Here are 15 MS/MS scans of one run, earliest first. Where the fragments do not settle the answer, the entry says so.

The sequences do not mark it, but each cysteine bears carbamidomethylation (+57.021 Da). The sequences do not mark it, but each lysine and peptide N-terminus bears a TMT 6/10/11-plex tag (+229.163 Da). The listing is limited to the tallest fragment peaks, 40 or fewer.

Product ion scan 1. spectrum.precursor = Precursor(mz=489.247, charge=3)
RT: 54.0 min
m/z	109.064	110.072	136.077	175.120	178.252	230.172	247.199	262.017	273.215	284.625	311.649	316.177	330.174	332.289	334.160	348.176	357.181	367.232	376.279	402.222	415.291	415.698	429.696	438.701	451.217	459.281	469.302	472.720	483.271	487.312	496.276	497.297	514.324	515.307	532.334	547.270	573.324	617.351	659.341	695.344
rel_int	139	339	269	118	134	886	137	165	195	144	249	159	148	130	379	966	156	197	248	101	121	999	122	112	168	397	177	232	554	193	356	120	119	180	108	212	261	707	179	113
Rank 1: HEYM(ox)IPM(ox)QR
Certainty: firm, 99%
Other possibilities: none
Annotation:
- 230.17: whole tag
- 483.27: y4-CH4SO
- 496.28: b2
- 110.07: immonium H
- 136.08: immonium Y
- 547.27: y4
- 367.23: b1
- 659.34: b3
- 330.17: b3++
- 175.12: y1

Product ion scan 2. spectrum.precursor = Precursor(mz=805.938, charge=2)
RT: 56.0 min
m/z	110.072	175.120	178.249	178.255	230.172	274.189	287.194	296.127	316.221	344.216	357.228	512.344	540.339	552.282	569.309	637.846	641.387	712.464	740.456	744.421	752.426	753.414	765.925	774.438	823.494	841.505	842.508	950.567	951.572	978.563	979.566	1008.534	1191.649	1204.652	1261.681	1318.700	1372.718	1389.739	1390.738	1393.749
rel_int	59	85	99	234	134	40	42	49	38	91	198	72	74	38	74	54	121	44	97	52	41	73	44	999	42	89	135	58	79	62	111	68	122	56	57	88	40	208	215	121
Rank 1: GGPVTVTHPDM(ox)VR
Certainty: firm, 99%
Other possibilities: none
Annotation:
- 357.23: y3-CH4SO
- 230.17: whole tag
- 641.39: b5
- 740.46: b6
- 344.22: b2
- 841.51: b7
- 175.12: y1
- 540.34: b4
- 569.31: y5-CH4SO
- 512.34: a4
- 978.56: b8
- 110.07: immonium H
- 950.57: a8
- 712.46: a6
- 287.19: b1
- 823.49: b7-H2O
- 274.19: y2
- 316.22: a2

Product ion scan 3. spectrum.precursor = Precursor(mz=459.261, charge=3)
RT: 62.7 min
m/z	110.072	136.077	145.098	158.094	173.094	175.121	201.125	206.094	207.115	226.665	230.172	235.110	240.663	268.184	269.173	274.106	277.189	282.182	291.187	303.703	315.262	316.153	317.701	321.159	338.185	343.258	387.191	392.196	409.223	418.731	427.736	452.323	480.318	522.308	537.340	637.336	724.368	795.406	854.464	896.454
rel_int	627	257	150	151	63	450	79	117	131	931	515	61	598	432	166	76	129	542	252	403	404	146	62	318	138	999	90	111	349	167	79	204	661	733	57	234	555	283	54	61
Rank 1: LHTASDLAYR
Certainty: firm, 99%
Other possibilities: none
Annotation:
- 343.26: b1
- 522.31: y4
- 480.32: b2
- 110.07: immonium H
- 240.66: b2++
- 724.37: y6
- 282.18: b3-H2O++
- 230.17: whole tag
- 175.12: y1
- 315.26: a1
- 409.22: y3
- 321.16: y2-NH3
- 795.41: y7
- 136.08: immonium Y
- 291.19: b3++
- 637.34: y5
- 452.32: a2
- 418.73: b6-H2O++
- 158.09: y1-NH3
- 145.10: internal-TA-CO
- 316.15: internal-SDL
- 338.19: y2
- 207.12: internal-AY-CO
- 392.20: y3-NH3
- 387.19: internal-ASDL
- 427.74: b6++
- 274.11: internal-ASD
- 173.09: internal-TA
- 317.70: b4-H2O++
- 896.45: y8
- 235.11: internal-AY
- 854.46: b6

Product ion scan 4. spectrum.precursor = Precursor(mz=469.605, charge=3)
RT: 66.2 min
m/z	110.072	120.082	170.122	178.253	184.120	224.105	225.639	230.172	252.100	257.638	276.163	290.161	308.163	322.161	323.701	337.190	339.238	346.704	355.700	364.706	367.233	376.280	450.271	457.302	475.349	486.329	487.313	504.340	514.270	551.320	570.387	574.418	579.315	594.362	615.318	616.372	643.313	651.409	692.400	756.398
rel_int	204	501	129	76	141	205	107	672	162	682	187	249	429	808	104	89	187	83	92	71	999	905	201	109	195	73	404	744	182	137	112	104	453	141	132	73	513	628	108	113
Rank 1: HM(ox)ELFQK
Certainty: firm, 99%
Other possibilities: none
Annotation:
- 367.23: b1
- 376.28: y1
- 322.16: b3++
- 504.34: y2
- 257.64: b2++
- 230.17: whole tag
- 651.41: y3
- 643.31: b3
- 120.08: immonium F
- 579.32: b3-CH4SO
- 487.31: y2-NH3
- 110.07: immonium H
- 450.27: b2-CH4SO
- 339.24: a1
- 514.27: b2
- 184.12: b1++
- 615.32: a3
- 756.40: b4
- 692.40: b4-CH4SO
- 486.33: y2-H2O

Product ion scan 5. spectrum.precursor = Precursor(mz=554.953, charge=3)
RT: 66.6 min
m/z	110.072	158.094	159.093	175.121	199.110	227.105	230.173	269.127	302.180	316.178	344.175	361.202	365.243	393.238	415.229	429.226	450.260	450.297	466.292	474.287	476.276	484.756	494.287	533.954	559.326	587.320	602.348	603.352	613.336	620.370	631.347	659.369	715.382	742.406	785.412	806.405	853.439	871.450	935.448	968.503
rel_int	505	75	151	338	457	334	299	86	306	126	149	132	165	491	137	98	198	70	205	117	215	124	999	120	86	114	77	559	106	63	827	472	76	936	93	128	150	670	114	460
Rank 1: YTHPEM(ox)GQLWR
Certainty: firm, 99%
Other possibilities: none
Annotation:
- 494.29: b2
- 742.41: y6-CH4SO
- 631.35: b3
- 871.45: y7-CH4SO
- 603.35: a3
- 110.07: immonium H
- 393.24: b1
- 659.37: y5
- 968.50: y8-CH4SO
- 199.11: internal-PE-CO
- 175.12: y1
- 227.11: internal-PE
- 230.17: whole tag
- 476.28: b2-H2O
- 466.29: a2
- 365.24: a1
- 159.09: immonium W
- 344.18: y2-NH3
- 361.20: y2
- 806.41: y6
- 316.18: b3++
- 474.29: y3
- 935.45: y7
- 613.34: b3-H2O
- 429.23: b5++
- 602.35: y4
- 158.09: y1-NH3

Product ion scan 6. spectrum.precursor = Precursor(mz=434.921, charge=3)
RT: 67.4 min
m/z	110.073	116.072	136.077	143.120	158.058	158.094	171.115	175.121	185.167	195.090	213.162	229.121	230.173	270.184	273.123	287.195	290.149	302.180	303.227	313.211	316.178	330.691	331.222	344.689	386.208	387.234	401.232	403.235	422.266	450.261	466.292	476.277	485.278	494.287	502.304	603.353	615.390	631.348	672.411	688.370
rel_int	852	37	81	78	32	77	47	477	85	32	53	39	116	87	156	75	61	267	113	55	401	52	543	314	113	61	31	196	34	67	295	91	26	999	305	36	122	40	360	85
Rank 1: TYHGLVLDR
Certainty: firm, 99%
Other possibilities: none
Annotation:
- 494.29: b2
- 110.07: immonium H
- 331.22: b1
- 175.12: y1
- 316.18: b3++
- 672.41: y6
- 344.69: b4++
- 502.30: y4
- 466.29: a2
- 403.24: y3
- 273.12: y2-NH3
- 615.39: y5
- 230.17: whole tag
- 386.21: y3-NH3
- 303.23: a1
- 476.28: b2-H2O
- 270.18: internal-GLV
- 185.17: internal-LV-CO
- 688.37: b4
- 136.08: immonium Y
- 143.12: internal-GL-CO
- 158.09: y1-NH3
- 290.15: y2
- 213.16: internal-LV
- 171.12: internal-GL
- 631.35: b3
- 229.12: internal-LD
- 603.35: a3
- 195.09: internal-HG
- 401.23: b5++
- 485.28: y4-NH3

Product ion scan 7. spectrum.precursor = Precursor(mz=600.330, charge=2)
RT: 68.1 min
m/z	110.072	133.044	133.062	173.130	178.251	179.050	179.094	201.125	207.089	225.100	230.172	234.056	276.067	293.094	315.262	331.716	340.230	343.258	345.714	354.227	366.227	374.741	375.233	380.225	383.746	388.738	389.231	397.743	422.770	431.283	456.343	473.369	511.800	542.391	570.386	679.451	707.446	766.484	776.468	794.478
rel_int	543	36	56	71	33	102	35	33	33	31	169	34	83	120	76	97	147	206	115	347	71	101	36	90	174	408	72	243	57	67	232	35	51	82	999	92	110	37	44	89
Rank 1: LINHSINC
Certainty: firm, 99%
Other possibilities: none
Annotation:
- 570.39: b3
- 110.07: immonium H
- 388.74: b5-H2O++
- 354.23: b4++
- 397.74: b5++
- 456.34: b2
- 343.26: b1
- 230.17: whole tag
- 293.09: y2
- 345.71: b4-NH3++
- 707.45: b4
- 179.05: y1
- 679.45: a4
- 794.48: b5
- 276.07: y2-NH3
- 542.39: a3
- 315.26: a1
- 389.23: b5-NH3++
- 173.13: internal-SI-CO
- 776.47: b5-H2O
- 766.48: a5
- 133.04: immonium C(cam)
- 201.13: internal-SI
- 207.09: internal-HS-H2O
- 225.10: internal-HS

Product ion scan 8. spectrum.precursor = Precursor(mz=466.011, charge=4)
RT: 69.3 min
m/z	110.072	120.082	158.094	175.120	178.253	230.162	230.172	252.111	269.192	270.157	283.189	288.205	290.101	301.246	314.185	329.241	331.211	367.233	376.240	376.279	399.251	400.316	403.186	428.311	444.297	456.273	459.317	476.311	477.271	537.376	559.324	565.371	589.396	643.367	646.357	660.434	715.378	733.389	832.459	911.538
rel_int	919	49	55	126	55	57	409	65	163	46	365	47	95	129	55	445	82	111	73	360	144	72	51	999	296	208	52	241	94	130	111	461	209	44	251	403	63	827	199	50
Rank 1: VFIAHNPESNM(ox)K
Certainty: firm, 99%
Other possibilities: none
Annotation:
- 110.07: immonium H
- 329.24: b1
- 230.17: whole tag
- 660.43: b4
- 376.28: y1
- 476.31: b2
- 589.40: b3
- 456.27: b6++
- 399.25: b5++
- 301.25: a1
- 459.32: y2-CH4SO
- 911.54: b6
- 120.08: immonium F
Likely interfering peptide: VVHVSSDIVGR/3 at m/z 466.28, with y1 175.12, y3 331.21, b2 428.31, y4 444.30, y5 559.32, b3 565.37, y6 646.36, y7 733.39, y8 832.46

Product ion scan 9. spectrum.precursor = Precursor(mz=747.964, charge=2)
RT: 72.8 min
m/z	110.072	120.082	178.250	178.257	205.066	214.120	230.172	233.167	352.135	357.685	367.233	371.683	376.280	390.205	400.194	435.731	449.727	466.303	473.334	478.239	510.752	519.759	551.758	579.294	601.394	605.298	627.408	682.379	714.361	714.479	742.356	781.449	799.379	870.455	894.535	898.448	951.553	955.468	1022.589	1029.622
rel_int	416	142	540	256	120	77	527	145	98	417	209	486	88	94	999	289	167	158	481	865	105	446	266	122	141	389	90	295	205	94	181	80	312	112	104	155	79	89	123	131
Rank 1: HVTDVLGAPK
Certainty: firm, 99%
Other possibilities: none
Annotation:
- 230.17: whole tag
- 473.33: y2
- 110.07: immonium H
- 682.38: b4
- 367.23: b1
- 466.30: b2
- 601.39: y4
- 1029.62: y8
- 1022.59: b8
- 894.54: b6
- 714.48: y5
- 376.28: y1
- 781.45: b5
- 951.55: b7

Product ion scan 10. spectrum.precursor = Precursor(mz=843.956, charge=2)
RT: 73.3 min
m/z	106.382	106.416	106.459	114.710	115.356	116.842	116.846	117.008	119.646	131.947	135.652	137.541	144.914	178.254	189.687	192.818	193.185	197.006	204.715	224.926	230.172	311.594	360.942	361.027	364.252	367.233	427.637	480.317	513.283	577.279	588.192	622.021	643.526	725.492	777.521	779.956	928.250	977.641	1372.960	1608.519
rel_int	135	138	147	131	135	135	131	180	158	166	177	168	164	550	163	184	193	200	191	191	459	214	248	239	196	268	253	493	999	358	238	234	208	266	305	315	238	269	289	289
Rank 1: HIAILAM(ox)DPM(ox)TGR
Certainty: good, 90%
Other possibilities: none
Annotation:
- 480.32: b2
- 230.17: whole tag
- 577.28: y5
- 777.52: b5
- 367.23: b1

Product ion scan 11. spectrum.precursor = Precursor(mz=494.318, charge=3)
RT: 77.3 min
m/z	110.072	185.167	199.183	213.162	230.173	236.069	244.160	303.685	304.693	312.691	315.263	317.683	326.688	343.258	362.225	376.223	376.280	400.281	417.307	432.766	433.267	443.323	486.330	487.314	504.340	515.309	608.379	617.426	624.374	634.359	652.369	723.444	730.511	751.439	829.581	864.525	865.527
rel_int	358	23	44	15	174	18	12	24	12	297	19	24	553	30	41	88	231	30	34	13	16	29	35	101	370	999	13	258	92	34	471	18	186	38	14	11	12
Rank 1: IGDHVLIQK
Certainty: firm, 99%
Other possibilities: none
Annotation:
- 515.31: b3
- 326.69: b4++
- 652.37: b4
- 504.34: y2
- 110.07: immonium H
- 617.43: y3
- 376.28: y1
- 730.51: y4
- 230.17: whole tag
- 487.31: a3
- 624.37: a4
- 376.22: b5++
- 751.44: b5
- 486.33: y2-H2O
- 634.36: b4-H2O
- 400.28: b2
- 343.26: b1
- 317.68: b4-H2O++
- 185.17: internal-VL-CO
- 315.26: a1
- 723.44: a5
- 213.16: internal-VL
- 829.58: y5
- 432.77: b6++
- 244.16: y2-NH3++
- 865.53: b6 M+1
- 864.53: b6

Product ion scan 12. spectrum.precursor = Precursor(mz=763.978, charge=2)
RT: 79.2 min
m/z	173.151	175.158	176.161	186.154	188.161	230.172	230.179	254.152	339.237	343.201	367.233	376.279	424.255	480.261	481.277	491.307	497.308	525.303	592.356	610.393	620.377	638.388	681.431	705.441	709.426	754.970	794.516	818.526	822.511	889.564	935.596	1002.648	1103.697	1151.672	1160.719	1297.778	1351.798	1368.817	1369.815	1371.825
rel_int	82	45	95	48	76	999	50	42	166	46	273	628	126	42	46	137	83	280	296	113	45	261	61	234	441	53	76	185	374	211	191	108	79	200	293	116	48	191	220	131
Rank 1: HGTLALITDK
Certainty: firm, 99%
Other possibilities: none
Annotation:
- 230.17: whole tag
- 376.28: y1
- 709.43: b5
- 822.51: b6
- 592.36: y3
- 1160.72: y9
- 525.30: b3
- 367.23: b1
- 638.39: b4
- 705.44: y4
- 889.56: y6
- 1151.67: b9
- 935.60: b7
- 818.53: y5
- 339.24: a1
- 491.31: y2
- 424.26: b2
- 610.39: a4
- 1002.65: y7
- 497.31: a3
- 1103.70: y8
- 794.52: a6
- 681.43: a5
- 754.97: prec-H2O++
- 343.20: internal-GTLA
- 620.38: b4-H2O

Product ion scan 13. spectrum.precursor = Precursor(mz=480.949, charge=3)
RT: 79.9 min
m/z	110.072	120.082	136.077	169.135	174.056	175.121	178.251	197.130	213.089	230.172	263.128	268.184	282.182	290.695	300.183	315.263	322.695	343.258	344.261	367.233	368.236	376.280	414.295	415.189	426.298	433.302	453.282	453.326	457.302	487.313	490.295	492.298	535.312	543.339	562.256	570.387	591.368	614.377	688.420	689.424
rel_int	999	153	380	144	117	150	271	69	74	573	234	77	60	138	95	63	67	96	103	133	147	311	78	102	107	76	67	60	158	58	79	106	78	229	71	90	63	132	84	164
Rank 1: SAFLGEVVHPR
Certainty: tentative, 45%
Other possibilities: none
Annotation:
- 110.07: immonium H
- 230.17: whole tag
- 120.08: immonium F
- 175.12: y1
- 535.31: b3

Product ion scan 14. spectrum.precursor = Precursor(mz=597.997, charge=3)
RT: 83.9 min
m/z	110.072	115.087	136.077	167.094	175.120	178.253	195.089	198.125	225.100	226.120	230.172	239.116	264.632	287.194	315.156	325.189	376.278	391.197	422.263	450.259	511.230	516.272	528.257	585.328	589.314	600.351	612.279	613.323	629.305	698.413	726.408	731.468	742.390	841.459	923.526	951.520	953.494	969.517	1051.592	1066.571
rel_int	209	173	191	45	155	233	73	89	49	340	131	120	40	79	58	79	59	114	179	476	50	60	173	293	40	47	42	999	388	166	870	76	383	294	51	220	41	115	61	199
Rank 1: GYYLPQVITHSER
Certainty: firm, 99%
Other possibilities: none
Annotation:
- 613.32: b3
- 726.41: b4
- 450.26: b2
- 629.31: y5
- 742.39: y6
- 226.12: internal-PQ
- 841.46: y7
- 585.33: a3
- 951.52: b6
- 110.07: immonium H
- 1066.57: y9
- 136.08: immonium Y
- 422.26: a2
- 528.26: y4
- 698.41: a4
- 175.12: y1
- 230.17: whole tag
- 239.12: internal-TH
- 969.52: y8
- 391.20: y3
- 198.13: internal-PQ-CO
- 287.19: b1
- 325.19: internal-PQV
- 315.16: y5++
- 923.53: a6
- 511.23: y4-NH3
- 225.10: internal-HS
- 612.28: y5-NH3
- 264.63: y4++

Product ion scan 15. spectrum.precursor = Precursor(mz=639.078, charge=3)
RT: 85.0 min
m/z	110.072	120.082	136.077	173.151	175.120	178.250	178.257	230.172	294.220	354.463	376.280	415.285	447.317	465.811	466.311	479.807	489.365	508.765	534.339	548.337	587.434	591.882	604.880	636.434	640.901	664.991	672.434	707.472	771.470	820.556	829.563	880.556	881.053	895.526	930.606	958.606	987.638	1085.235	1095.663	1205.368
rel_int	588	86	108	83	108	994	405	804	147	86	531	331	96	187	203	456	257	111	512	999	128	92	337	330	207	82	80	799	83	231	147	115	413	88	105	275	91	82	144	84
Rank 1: KIEEHLAFLK
Certainty: firm, 99%
Other possibilities: none
Annotation:
- 548.34: b5++
- 230.17: whole tag
- 707.47: y4
- 110.07: immonium H
- 376.28: y1
- 479.81: b4++
- 604.88: b6++
- 415.29: b3++
- 636.43: y3
- 958.61: b4
- 489.37: y2
- 820.56: y5
- 829.56: b3
- 294.22: b1++
- 1095.66: b5
- 587.43: b1
- 930.61: a4
- 120.08: immonium F

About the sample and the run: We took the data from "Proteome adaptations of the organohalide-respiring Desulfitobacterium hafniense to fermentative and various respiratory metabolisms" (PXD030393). This one is from Desulfitobacterium hafniense DCB-2. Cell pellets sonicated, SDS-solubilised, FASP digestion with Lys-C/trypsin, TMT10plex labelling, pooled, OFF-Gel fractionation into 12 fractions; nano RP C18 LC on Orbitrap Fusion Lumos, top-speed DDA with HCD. Experimental condition: strain: DCB-2; material: cells; extract: OFF-Gel peptide fraction; fraction: 09. Protease: trypsin. Peptides were fragmented with HCD and the spectra were recorded on Orbitrap Fusion Lumos.